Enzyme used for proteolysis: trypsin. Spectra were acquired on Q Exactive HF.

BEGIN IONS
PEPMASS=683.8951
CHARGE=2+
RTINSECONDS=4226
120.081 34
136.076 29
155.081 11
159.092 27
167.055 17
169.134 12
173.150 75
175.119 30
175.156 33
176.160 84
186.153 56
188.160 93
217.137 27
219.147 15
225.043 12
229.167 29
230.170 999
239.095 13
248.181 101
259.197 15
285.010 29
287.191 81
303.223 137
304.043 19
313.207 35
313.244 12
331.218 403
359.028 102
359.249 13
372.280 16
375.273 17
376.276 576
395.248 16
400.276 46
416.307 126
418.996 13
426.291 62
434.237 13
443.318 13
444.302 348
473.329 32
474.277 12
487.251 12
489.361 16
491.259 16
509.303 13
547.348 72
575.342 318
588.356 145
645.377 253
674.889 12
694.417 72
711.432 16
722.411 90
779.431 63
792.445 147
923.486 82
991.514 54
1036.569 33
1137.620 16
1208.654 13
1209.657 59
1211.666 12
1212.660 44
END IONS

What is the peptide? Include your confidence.
1. (tmt)-TIMFGPDK(tmt) (confidence 99%)

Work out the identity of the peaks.
120.081 = Imm-F; 155.081 = int(GP); 230.170 = cleaved tag; 303.223 = a(1)+; 331.218 = b(1)+; 359.249 = y(1)-NH3+; 376.276 = y(1)+; 416.307 = a(2)+; 426.291 = b(2)-H2O+; 444.302 = b(2)+; 474.277 = y(2)-NH3+; 547.348 = a(3)+; 575.342 = b(3)+; 588.356 = y(3)+; 645.377 = y(4)+; 674.889 = parent-H2O++; 694.417 = a(4)+; 722.411 = b(4)+; 779.431 = b(5)+; 792.445 = y(5)+; 923.486 = y(6)+; 991.514 = b(7)+; 1036.569 = y(7)+

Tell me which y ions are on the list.
y1, y3, y4, y5, y6 and y7.

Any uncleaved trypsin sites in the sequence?
Count: 0.